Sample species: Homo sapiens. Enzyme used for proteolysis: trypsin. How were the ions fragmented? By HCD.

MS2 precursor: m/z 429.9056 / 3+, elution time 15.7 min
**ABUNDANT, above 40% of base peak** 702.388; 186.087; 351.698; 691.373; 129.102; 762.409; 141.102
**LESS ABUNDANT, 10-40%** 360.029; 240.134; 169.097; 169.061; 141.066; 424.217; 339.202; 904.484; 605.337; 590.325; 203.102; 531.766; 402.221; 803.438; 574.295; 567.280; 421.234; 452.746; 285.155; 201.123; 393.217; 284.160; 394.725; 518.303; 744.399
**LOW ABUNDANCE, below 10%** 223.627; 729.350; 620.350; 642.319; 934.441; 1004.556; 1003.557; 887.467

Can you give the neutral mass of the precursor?
From (m/z − 1.00728) × 3 we get 1286.695 Da.

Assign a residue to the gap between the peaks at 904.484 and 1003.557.
Gap 99.073: valine (V), residue mass 99.068.

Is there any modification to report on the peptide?
Modifications to report: none.

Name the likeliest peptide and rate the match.
ANVVTTPSTNRK (99%)

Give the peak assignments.
ion	m/z
y4	518.303
y5	605.337
y6	702.388
y6(2+)	351.698
y7	803.438
y7(2+)	402.221
y8	904.484
y8(2+)	452.746
y9	1003.557
b2	186.087
b3	285.155
y1-H2O	129.102
y7-H2O(2+)	393.217
b2-NH3	169.061
int. VT	201.123
int. TT	203.102
y9+i	1004.556

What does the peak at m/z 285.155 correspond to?
That's b3 at m/z 285.155, in other words the first 3 residues (ANV), charge 1+.

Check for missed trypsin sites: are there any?
1 left uncut: after R11.

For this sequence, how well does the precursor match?
m/z (calc) = 429.9054; error = +0.5 ppm.

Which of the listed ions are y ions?
y4, y5, y6, y7, y8 and y9.